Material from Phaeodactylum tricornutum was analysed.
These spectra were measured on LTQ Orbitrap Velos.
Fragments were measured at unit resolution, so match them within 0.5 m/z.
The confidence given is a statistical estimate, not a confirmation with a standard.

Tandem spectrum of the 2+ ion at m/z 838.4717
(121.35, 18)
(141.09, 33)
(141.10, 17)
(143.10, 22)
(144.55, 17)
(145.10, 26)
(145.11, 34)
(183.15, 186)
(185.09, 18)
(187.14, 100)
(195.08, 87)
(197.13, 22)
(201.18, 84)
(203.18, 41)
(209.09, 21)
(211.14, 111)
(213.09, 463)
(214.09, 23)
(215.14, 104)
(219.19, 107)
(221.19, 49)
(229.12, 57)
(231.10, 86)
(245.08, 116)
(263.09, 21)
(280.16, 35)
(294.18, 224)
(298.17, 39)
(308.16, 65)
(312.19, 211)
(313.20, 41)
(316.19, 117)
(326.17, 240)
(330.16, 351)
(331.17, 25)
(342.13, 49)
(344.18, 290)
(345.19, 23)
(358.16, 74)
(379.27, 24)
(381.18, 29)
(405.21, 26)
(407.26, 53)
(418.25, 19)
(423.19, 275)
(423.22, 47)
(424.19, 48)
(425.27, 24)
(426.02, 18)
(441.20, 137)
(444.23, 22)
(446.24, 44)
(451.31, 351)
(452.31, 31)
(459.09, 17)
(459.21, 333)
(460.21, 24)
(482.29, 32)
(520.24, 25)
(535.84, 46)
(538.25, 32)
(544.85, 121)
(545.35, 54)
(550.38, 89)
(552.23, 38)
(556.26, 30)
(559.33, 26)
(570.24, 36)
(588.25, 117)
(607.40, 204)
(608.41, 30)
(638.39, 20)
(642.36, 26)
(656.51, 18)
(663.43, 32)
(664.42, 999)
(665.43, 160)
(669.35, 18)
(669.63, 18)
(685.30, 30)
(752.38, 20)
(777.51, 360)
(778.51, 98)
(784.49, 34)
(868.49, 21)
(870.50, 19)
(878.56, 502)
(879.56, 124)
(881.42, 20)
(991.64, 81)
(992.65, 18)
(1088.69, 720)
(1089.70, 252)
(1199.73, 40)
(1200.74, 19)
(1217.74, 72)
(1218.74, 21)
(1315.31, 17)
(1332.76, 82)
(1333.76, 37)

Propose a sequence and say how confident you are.
(itraq8)-ALK(itraq8)S(ph)EEVIV (strong)

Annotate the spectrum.
y2: 231.10
y3: 330.16
y4: 459.21
y5: 588.25
b4: 1088.69
b4++: 544.85
b5: 1217.74
y2-H2O: 213.09
y3-H2O: 312.19
y4-H2O: 441.20
y5-H2O: 570.24
b5-H2O: 1199.73
y4 iso1: 460.21
b5 iso1: 1218.74

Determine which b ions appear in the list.
b4 and b5.

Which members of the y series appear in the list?
y2, y3, y4 and y5.

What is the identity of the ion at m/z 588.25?
m/z 588.25: y5, the last 5 residues (EEVIV), charge 1+.